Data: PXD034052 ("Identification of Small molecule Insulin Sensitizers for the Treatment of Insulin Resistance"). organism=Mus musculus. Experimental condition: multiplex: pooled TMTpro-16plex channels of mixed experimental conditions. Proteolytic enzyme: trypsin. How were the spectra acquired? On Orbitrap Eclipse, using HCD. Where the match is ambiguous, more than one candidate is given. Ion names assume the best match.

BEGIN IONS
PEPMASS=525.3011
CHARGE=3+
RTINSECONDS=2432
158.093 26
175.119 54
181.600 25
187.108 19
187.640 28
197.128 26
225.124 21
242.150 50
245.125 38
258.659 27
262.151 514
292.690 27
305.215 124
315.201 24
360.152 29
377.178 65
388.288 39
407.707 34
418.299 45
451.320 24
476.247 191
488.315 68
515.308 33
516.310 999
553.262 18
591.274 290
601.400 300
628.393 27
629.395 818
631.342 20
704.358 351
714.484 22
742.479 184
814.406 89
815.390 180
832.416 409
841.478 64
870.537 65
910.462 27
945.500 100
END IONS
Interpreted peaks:
| m/z | ion |
|---|---|
| 175.12 | y1 |
| 262.15 | y2 |
| 377.18 | y3 |
| 476.25 | y4 |
| 591.27 | y5 |
| 704.36 | y6 |
| 832.42 | y7 |
| 945.50 | y8 |
| 516.31 | b2 |
| 629.40 | b3 |
| 742.48 | b4 |
| 870.54 | b5 |
| 158.09 | y1-NH3 |
| 245.13 | y2-NH3 |
| 360.15 | y3-NH3 |
| 814.41 | y7-H2O |
| 815.39 | y7-NH3 |
| 407.71 | y7-H2O++ |
| 488.32 | a2 |
| 601.40 | a3 |
| 714.48 | a4 |
| 242.15 | LQ internal |
| 305.22 | whole tag |
Match: [TMTpro]-PNILQLDVDSR
Chance of being right: 99%
Elemental formula: C62[13C]7H117N17[15N]2O22
Theoretical neutral mass: 1572.8796 Da
Mass error: +1.2 ppm
Matched intensity: 91%
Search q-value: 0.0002
Source protein: Integrin alpha-7 (Itga7, Q61738)
Protein positions: 943-953
Organism: Mus musculus